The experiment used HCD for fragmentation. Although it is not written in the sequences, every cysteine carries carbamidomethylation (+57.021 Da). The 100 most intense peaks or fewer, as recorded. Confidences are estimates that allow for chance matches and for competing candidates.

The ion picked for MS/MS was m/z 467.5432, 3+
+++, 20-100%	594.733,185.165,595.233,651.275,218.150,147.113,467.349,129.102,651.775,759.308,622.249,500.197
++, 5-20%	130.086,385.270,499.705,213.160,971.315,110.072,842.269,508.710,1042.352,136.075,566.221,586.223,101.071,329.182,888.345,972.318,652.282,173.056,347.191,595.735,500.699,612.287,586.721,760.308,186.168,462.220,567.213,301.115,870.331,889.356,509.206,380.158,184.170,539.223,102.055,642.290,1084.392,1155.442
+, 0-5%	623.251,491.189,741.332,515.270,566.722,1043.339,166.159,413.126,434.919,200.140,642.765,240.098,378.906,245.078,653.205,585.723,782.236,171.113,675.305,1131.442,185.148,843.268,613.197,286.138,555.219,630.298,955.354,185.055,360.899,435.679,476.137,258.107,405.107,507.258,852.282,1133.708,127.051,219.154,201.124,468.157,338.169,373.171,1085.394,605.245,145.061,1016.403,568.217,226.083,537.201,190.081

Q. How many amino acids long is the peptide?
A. The peptide is 12 residues long.

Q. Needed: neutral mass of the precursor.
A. The neutral mass is 1399.608 Da, from (m/z − 1.00728) × 3.

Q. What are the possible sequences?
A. VLGDQQ(deam)HCDEAK
Posterior probability: 85%
Runners-up: VLGDQ(deam)QHCDEAK (15%)

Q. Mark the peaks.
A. 147.113: y1, 218.150: y2, 347.191: y3, 462.220: y4, 622.249: y5, 759.308: y6, 380.158: y6++, 888.345: y7, 1016.403: y8, 508.710: y8++, 1131.442: y9, 566.221: y9++, 594.733: y10++, 651.275: y11++, 213.160: b2, 129.102: y1-H2O, 130.086: y1-NH3, 200.140: y2-H2O, 201.124: y2-NH3, 329.182: y3-H2O, 435.679: y7-H2O++, 499.705: y8-H2O++, 500.197: y8-NH3++, 585.723: y10-H2O++, 586.223: y10-NH3++, 642.765: y11-NH3++, 185.165: a2, 145.061: internal-GD-CO, 171.113: internal-LG, 173.056: internal-GD, 245.078: internal-DE, 258.107: internal-QQ(deam), 286.138: internal-LGD, 301.115: internal-GDQ, 405.107: internal-CDE, 413.126: internal-HCD, 101.071: imm. Q, 102.055: imm. E, 110.072: imm. H, 186.168: a2 M+1, 219.154: y2 M+1, 500.699: y8-NH3++ M+1, 566.722: y9++ M+1, 586.721: y10-NH3++ M+1, 595.233: y10++ M+1, 595.735: y10++ M+2, 623.251: y5 M+1, 651.775: y11++ M+1, 652.282: y11++ M+2, 760.308: y6 M+1, 889.356: y7 M+1

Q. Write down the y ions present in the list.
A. y1, y2, y3, y4, y5, y6, y7, y8, y9, y10 and y11.

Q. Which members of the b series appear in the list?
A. b2.